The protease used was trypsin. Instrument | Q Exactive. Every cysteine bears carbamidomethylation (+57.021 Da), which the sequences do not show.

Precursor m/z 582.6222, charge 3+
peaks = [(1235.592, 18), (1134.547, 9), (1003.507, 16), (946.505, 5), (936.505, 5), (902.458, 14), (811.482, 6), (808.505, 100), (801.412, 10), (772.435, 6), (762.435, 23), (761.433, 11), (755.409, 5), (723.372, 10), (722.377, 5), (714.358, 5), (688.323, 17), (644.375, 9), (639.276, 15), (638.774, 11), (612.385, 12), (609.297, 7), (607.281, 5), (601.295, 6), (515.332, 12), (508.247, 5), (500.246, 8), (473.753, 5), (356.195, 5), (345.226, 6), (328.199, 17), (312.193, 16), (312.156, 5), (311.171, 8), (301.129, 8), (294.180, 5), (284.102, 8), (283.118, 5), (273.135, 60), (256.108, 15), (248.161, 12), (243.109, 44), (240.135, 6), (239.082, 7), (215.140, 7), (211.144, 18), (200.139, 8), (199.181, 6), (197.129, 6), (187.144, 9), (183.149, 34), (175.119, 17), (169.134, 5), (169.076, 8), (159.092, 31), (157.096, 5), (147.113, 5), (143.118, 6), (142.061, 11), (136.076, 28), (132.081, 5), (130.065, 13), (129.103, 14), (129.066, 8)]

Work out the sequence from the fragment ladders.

The precursor at m/z 582.6222, charge 3+, has a neutral mass of 1744.845 Da.

y series, read from the C-terminus, beginning at water plus a proton (19.018):
y1 147.113: +128.095 = K
y2 248.161: +101.048 = T
y4 500.246: +252.085 = a gap that fits D + H (order open)
y5 601.295: +101.049 = T
y6 688.323: +87.028 = S
y7 801.412: +113.089 = L/I
y8 902.458: +101.046 = T
y9 1003.507: +101.049 = T
y10 1134.547: +131.040 = M
y11 1235.592: +101.045 = T
Spacing between the final y ion and MH+: 510.26 = a gap of unknown composition

What the steps support is [510.26 Da]TMTTLST[252.085 Da]TK; they leave the rest open. L stands for leucine or isoleucine, which have the same mass.

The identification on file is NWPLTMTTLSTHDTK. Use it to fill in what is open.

The gap of 510.26 is NWPL, calculated 510.259.
The gap of 252.085 is HD, calculated 252.086.
Whole peptide: calculated 1744.845 Da, measured 1744.845.

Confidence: 99%
Assignments: a2 at 273.135, immonium W at 159.092, y11 at 1235.592, y6 at 688.323, y9 at 1003.507, internal PLT at 312.193, y8 at 902.458, y1-H2O at 129.103, y2 at 248.161, y13^2 at 723.372, y7 at 801.412, y10 at 1134.547, b2 at 301.129, y4 at 500.246, b2-NH3 at 284.102, y11-H2O^2 at 609.297, y5 at 601.295, y1 at 147.113, internal PLT-H2O at 294.180, y13-H2O^2 at 714.358, b2-H2O at 283.118